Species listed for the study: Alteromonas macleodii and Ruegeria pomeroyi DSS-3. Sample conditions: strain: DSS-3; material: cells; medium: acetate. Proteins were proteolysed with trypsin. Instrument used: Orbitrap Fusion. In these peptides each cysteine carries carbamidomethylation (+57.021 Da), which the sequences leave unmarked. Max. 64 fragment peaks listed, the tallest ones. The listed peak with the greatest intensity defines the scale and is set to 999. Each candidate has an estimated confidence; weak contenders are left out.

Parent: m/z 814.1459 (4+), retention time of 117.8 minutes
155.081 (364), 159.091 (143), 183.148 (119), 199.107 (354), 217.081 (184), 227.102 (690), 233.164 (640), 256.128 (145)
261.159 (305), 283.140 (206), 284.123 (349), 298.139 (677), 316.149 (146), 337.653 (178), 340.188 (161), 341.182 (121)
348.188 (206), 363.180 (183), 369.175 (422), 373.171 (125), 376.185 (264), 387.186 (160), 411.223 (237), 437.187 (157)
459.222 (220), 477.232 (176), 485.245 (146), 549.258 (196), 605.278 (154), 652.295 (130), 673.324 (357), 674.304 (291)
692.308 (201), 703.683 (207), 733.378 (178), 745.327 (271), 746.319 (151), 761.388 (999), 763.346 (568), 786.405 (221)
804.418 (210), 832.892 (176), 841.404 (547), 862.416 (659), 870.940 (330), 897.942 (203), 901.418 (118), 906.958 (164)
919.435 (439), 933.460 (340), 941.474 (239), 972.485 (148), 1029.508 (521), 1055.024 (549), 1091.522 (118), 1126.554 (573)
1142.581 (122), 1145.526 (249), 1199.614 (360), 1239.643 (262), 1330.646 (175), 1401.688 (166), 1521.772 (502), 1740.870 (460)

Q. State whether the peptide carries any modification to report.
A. None to report.

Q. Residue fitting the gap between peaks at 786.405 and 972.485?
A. The spacing comes out at 186.080. That corresponds to tryptophan (W), residue mass 186.079.

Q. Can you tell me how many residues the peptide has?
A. A total of 34 residues.

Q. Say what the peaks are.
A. 155.081 -> int GP; 159.091 -> immonium W; 199.107 -> int PE-CO; 227.102 -> int PE; 256.128 -> int PAS; 284.123 -> int GPE; 298.139 -> int PEA; 337.653 -> b8-H2O++; 340.188 -> int PIE; 348.188 -> y4; 369.175 -> int PEAA; 373.171 -> b9-H2O++; 411.223 -> int APIE; 437.187 -> b5; 485.245 -> y5; 605.278 -> b7; 673.324 -> y7; 674.304 -> b8-H2O; 692.308 -> b8; 703.683 -> y21+++; 745.327 -> b9-H2O; 746.319 -> b9-NH3; 763.346 -> b9; 786.405 -> y8; 862.416 -> b10; 870.940 -> y17++; 897.942 -> y18-NH3++; 901.418 -> b11-H2O; 919.435 -> b11; 933.460 -> y19-NH3++; 972.485 -> y9; 1029.508 -> y10; 1055.024 -> y21++; 1142.581 -> y11; 1145.526 -> b13; 1199.614 -> y12; 1330.646 -> y13; 1401.688 -> y14; 1740.870 -> y17

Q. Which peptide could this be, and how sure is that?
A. AHGNGPASAVGPEPEAAPIEAMGLGWLSTHGSGK (prob. 0.99)

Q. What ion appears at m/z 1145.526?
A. The ion b13 gives the peak at m/z 1145.526; it corresponds to the first 13 residues (AHGNGPASAVGPE), charge 1+.